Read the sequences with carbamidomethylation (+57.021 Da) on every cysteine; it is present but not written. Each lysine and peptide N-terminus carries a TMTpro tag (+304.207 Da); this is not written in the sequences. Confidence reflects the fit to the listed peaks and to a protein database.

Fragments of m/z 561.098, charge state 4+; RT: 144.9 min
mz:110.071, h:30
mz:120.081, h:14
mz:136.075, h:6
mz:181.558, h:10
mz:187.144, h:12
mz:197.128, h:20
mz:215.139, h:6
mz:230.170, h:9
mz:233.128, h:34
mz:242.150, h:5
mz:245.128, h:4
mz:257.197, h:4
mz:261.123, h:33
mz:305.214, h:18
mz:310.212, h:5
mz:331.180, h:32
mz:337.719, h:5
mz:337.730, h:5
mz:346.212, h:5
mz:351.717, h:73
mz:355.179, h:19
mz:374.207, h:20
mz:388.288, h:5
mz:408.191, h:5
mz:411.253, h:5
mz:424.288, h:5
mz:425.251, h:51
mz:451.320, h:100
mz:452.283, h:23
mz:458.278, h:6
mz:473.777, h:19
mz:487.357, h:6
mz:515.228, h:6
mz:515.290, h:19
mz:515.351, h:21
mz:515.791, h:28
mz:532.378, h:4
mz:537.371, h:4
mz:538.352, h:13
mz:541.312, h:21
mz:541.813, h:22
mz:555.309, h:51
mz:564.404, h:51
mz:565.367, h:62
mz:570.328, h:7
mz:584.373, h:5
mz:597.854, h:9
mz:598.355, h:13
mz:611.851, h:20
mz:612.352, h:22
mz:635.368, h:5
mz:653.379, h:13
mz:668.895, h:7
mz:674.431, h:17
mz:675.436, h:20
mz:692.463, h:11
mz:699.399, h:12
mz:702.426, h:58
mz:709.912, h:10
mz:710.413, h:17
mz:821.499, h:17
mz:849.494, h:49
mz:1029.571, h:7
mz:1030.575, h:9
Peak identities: 451.32 [y1], 564.40 [y2], 692.46 [y3], 452.28 [b1], 565.37 [b2], 702.43 [b3], 351.72 [b3^2], 849.49 [b4], 425.25 [b4^2], 473.78 [b5^2], 555.31 [b6^2], 611.85 [b7^2], 675.44 [y3-NH3], 709.91 [b9-H2O^2], 424.29 [a1], 537.37 [a2], 674.43 [a3], 821.50 [a4], 187.14 [internal-LT-CO], 197.13 [internal-LT-H2O], 215.14 [internal-LT], 233.13 [internal-PY-CO], 242.15 [internal-LQ], 245.13 [internal-FP], 261.12 [internal-PY], 374.21 [internal-PYL], 408.19 [internal-FPY], 110.07 [imm(H)], 120.08 [imm(F)], 136.08 [imm(Y)], 305.21 [intact tag], 612.35 [b7^2 iso1], 710.41 [b9-H2O^2 iso1]
Potential peptides:
1. FLHFPYLLTLQLK (0.99)
Mods: only the fixed ones; Calculated mass: 2240.3582 Da; Matched intensity: 73%; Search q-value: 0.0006; Protein match: Ubiquitin carboxyl-terminal hydrolase 47 (USP47, Q96K76); Taxon: Homo sapiens; Residues the ladder does not order: L8-L10

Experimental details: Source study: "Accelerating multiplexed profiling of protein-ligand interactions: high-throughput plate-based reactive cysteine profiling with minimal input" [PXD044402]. The material is from Homo sapiens. Proteins were digested with trypsin. Spectra were acquired by HCD fragmentation; the instrument was Orbitrap Eclipse.